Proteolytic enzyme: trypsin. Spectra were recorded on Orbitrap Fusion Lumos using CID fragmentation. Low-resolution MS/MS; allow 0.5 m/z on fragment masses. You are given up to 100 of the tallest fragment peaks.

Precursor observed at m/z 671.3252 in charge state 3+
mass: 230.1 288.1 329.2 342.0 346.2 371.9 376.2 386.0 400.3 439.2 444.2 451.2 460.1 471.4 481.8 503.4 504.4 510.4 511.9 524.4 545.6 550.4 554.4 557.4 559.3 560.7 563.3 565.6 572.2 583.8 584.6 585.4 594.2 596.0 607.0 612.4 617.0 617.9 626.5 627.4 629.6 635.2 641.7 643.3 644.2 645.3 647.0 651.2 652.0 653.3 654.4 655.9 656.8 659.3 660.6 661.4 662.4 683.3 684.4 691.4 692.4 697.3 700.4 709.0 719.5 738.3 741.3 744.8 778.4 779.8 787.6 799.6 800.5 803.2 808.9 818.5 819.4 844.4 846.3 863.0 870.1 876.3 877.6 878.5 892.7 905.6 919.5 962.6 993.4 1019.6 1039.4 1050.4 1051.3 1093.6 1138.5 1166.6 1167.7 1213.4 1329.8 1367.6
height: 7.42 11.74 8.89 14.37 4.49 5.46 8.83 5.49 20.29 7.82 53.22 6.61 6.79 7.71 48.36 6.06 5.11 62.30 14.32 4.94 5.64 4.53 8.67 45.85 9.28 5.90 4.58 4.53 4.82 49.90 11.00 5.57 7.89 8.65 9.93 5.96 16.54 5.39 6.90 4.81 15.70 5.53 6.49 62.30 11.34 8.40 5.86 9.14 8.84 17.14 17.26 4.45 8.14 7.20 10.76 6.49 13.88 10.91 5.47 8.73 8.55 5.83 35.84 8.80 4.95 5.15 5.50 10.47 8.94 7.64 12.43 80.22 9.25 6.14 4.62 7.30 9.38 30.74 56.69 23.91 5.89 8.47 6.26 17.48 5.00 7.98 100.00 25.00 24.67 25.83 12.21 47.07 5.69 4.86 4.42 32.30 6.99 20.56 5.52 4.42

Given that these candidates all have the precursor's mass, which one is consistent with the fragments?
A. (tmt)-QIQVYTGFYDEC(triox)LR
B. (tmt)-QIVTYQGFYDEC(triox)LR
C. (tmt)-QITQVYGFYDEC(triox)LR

C
The matched b and y ions number 12 for A, 12 for B and 18 for C.

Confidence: probable, 90%
Interpreted peaks:
919.5: b_13++
799.6: b_5
510.4: b_7++
846.3: y_6
583.8: b_8++
481.8: b_6++
1050.4: y_8
700.4: b_4
1166.6: b_8
1019.6: b_7
962.6: b_6
993.4: y_7
863.0: b_12++
1213.4: y_9
400.3: b_5++
787.6: b_11++
288.1: y_2
683.3: y_5
800.5: b_5 M+1
778.4: b_11-H2O++
554.4: b_3-H2O
656.8: y_10++
439.2: y_3
471.4: b_2
1167.7: b_8 M+1
1051.3: y_8 M+1
1329.8: b_9
684.4: y_5 M+1